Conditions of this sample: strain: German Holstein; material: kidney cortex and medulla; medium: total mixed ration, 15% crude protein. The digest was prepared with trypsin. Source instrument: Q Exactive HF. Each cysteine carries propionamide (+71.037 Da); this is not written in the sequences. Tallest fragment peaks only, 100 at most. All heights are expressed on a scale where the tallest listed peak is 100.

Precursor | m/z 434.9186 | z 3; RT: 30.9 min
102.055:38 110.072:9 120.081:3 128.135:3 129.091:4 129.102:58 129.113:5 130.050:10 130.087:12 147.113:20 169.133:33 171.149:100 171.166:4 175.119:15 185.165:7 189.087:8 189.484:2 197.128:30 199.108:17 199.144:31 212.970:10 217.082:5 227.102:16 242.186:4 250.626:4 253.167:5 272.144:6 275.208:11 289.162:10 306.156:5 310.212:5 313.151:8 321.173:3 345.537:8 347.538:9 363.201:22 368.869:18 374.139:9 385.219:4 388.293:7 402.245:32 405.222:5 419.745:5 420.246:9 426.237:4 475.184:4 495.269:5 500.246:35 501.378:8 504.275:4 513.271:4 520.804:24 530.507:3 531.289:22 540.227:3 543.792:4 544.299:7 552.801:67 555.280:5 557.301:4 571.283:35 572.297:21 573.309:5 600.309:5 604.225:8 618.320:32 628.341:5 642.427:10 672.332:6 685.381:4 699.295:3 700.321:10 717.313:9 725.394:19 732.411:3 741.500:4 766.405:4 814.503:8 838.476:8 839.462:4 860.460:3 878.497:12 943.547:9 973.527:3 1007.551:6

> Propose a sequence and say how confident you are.
- VVPEM(ox)TELLKK | probable, 90%

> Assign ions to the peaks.
  147.113 y1
  275.208 y2
  388.293 y3
  501.378 y4
  878.497 y7
  1007.551 y8
  504.275 y8++
  552.801 y9++
  368.869 y9+++
  199.144 b2
  129.102 y1-H2O
  130.087 y1-NH3
  814.503 y7-CH4SO
  943.547 y8-CH4SO
  495.269 y8-H2O++
  520.804 y9-CH4SO++
  543.792 y9-H2O++
  544.299 y9-NH3++
  171.149 a2
  374.139 int. PEM(ox)
  475.184 int. PEM(ox)T
  604.225 int. PEM(ox)TE
  717.313 int. PEM(ox)TEL
  102.055 imm. E
Probable second peptide in the scan: NSKIEISELNR/3 at m/z 434.90, with y1 175.119, y2 289.162, y3 402.245, y4 531.289, y5 618.320, y8 973.527